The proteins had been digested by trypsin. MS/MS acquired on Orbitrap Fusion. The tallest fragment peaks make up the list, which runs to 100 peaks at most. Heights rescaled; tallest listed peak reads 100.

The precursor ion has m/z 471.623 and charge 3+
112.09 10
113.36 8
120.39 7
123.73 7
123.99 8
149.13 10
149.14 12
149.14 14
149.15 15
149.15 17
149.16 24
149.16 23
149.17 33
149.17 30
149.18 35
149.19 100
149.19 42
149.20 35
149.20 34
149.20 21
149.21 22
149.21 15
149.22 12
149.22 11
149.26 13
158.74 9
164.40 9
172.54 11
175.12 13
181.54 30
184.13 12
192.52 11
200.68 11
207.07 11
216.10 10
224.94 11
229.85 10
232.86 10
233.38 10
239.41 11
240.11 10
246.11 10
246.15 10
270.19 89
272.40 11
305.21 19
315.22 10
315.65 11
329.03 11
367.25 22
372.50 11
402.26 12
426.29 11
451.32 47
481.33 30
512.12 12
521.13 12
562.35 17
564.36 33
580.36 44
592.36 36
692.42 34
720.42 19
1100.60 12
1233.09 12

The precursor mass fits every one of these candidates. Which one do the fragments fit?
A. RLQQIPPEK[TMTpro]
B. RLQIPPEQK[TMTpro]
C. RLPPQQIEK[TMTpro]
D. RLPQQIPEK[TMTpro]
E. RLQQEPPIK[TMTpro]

C; RLPPQQIEK[TMTpro]. Matching the b and y ions to the spectrum gives 3 for A, 2 for B, 7 for C, 5 for D and 2 for E.

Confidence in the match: 99%
Assigned peaks: imm R-17 = 112.09, b3-18^2+ = 175.12, b3^2+ = 184.13, b2 = 270.19, tag ion = 305.21, b3 = 367.25, y4-18^2+ = 402.26, y1 = 451.32, y2-18 = 562.35, a5 = 564.36, y2 = 580.36, b5 = 592.36, a6 = 692.42, b6 = 720.42